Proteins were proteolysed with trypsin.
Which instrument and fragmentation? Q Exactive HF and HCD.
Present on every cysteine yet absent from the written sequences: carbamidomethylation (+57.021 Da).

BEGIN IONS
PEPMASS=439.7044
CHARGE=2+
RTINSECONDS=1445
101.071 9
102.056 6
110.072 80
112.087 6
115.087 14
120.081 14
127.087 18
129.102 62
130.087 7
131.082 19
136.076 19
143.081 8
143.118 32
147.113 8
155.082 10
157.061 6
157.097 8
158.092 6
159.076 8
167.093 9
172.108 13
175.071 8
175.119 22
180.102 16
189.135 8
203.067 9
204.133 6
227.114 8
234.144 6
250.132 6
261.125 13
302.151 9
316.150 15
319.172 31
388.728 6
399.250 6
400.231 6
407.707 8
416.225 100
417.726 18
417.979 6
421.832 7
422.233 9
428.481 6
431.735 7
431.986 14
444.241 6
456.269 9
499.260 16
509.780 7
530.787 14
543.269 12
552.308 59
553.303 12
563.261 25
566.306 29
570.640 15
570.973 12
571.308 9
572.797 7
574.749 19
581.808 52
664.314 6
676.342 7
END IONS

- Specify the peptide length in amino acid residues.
  Residues: 8.

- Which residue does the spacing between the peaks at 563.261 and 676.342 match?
  They sit 113.081 apart, and that matches leucine or isoleucine (L/I) (residue mass 113.084).

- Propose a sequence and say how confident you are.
  SDIM[Oxidation]PSGR
Estimated probability: 0.98

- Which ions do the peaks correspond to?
  175.12 y(1), 319.17 y(3), 416.23 y(4), 563.26 y(5), 676.34 y(6), 203.07 b(2), 316.15 b(3), 158.09 y(1)-NH3, 499.26 y(5)-CH4SO, 175.07 a(2), 407.71 p-CH4SO²⁺, 112.09 imm R-NH3

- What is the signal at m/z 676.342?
  The ion observed at m/z 676.342 is y(6). It represents the last 6 residues (IMPSGR), charge 1+.

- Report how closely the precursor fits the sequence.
  The calculated m/z equals 439.7055; accordingly, the error equals -2.4 ppm.